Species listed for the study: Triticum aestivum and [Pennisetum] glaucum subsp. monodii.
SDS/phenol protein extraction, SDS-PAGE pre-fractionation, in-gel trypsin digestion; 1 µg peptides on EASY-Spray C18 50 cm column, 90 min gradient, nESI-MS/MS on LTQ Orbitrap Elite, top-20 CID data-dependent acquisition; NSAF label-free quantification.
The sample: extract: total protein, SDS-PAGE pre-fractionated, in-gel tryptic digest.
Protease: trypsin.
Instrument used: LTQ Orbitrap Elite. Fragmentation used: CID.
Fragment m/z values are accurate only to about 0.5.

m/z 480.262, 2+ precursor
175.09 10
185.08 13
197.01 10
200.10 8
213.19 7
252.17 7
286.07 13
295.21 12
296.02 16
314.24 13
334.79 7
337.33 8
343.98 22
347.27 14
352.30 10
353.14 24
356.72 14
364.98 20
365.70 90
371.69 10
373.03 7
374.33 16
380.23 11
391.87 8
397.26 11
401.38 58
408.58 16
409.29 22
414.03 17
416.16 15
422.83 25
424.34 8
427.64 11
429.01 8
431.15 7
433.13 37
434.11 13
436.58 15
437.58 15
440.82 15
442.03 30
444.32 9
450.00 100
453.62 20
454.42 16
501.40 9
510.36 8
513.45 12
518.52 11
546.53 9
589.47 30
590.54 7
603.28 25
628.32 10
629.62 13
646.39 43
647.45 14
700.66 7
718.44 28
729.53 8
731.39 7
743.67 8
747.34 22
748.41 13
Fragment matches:
- y(3) +VTK, 347.27
- y(5) +AK[Carbamyl], 589.47
- y(6) +G, 646.39
- y(7) +T, 747.34
- y(7)++, 374.33
- y(8)++ +P, 422.83
- b(2) +DP, 213.19
- b(3) +T, 314.24
- b(5) +GA, 442.03
- y(7)-H2O, 729.53
- b(3)-H2O, 296.02
- b(4)-H2O, 353.14
- b(5)-H2O, 424.34
- a(2), 185.08
- a(3), 286.07
- y(5) M+1, 590.54
- y(6) M+1, 647.45
- y(7) M+1, 748.41
Peptide matches: {"DPTGAK[Carbamyl]VTK": "very likely, 90%"}
Modifications: carbamylation on K6
Molecular formula: C40H70N12O15
Explained intensity: 28%
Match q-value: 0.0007
Measured neutral mass: 958.509 Da
Residues whose order the peaks leave open: V7-K9